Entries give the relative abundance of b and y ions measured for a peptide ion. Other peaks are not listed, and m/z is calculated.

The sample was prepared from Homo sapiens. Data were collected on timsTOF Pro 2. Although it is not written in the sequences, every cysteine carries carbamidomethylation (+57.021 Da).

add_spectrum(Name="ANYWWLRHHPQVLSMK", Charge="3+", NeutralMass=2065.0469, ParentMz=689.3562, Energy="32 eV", mz_values=np.array([940.991,470.258,1127.553,960.478,766.419,851.442,794.900,1264.612,278.153,401.728,859.459,745.365,616.838,802.449,705.396,673.380,632.810,894.958,577.338,349.151,721.309,834.393,990.494,998.012,535.230,564.280,478.269,365.185,1345.752]), intensity_values=np.array([100,90,80,67,65,61,56,55,51,50,50,50,48,47,47,45,45,41,36,36,34,32,29,27,22,18,18,10,9]), ann=["y14++","y8++","b8+","b15++","y12++","b13++","b12++","b9+","y2+","y7++","y13++","b11++","y10++","y7+","y6+","y11++","b9++","b14++","y5+","b3+","b5+","b6+","b7+","y15++","b4+","b8++","y4+","y3+","y11+"])

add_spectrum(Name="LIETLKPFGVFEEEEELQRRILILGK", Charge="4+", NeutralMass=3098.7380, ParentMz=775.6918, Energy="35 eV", mz_values=np.array([1001.552,881.451,356.218,227.175,457.266,605.411,798.975,999.587,734.454,1098.656,1079.597,1153.131,863.497,698.445,1201.658,928.018,1322.247]), intensity_values=np.array([100,99,95,87,83,80,76,74,67,67,56,52,46,45,42,16,7]), ann=["y16++","b15++","b3+","b2+","b4+","y10++","y13++","b9+","y12++","b10+","y18++","y19++","y14++","b6+","y20++","y15++","y22++"])

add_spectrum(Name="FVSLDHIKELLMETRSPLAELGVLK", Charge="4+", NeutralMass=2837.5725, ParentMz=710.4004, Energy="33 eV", mz_values=np.array([828.971,562.287,885.513,1014.082,772.429,906.987,648.372,1055.572,247.144,699.346,529.371,950.503,591.830,334.176,416.287,1240.665,939.587,729.451]), intensity_values=np.array([100,88,82,82,81,71,71,71,67,59,50,50,48,43,43,43,36,17]), ann=["y15++","b5+","y16++","y18++","y14++","b15++","b11++","b18++","b2+","b6+","y5+","b16++","b10++","b3+","y4+","b22++","y9+","y7+"])

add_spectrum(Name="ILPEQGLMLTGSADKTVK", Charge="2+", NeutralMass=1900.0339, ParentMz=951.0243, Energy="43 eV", mz_values=np.array([590.351,882.475,581.329,661.388,1320.719,805.441,995.559]), intensity_values=np.array([100,94,69,58,48,40,28]), ann=["y5+","b8+","b5+","y6+","y13+","y8+","b9+"])

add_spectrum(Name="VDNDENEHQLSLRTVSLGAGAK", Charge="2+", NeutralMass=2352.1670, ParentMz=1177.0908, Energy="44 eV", mz_values=np.array([1081.418,953.360,603.346,1272.763,959.563,1072.647]), intensity_values=np.array([100,77,72,62,44,9]), ann=["b9+","b8+","y7+","y13+","y10+","y11+"])

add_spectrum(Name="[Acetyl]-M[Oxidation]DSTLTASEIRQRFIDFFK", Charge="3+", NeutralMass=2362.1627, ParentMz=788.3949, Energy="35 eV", mz_values=np.array([1087.566,392.112,774.378,879.470,828.946,685.391,961.967,986.536,1035.502,936.012,1030.052,793.428,305.080,294.181,1109.036,606.244,441.250]), intensity_values=np.array([100,78,69,62,60,58,54,54,52,50,50,49,48,46,29,14,6]), ann=["y18++","b3+","b13++","y14++","y13++","y10++","b16++","y16++","b17++","y15++","y17++","y12++","b2+","y2+","b18++","b5+","y3+"])

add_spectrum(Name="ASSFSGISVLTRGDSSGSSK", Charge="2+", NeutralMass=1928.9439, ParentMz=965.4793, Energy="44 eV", mz_values=np.array([1206.648,650.314,880.412,537.230,1094.544,1193.612,393.177,724.311,1537.782]), intensity_values=np.array([100,74,74,71,67,59,58,52,9]), ann=["b12+","b7+","y9+","b6+","y11+","y12+","b4+","y8+","y16+"])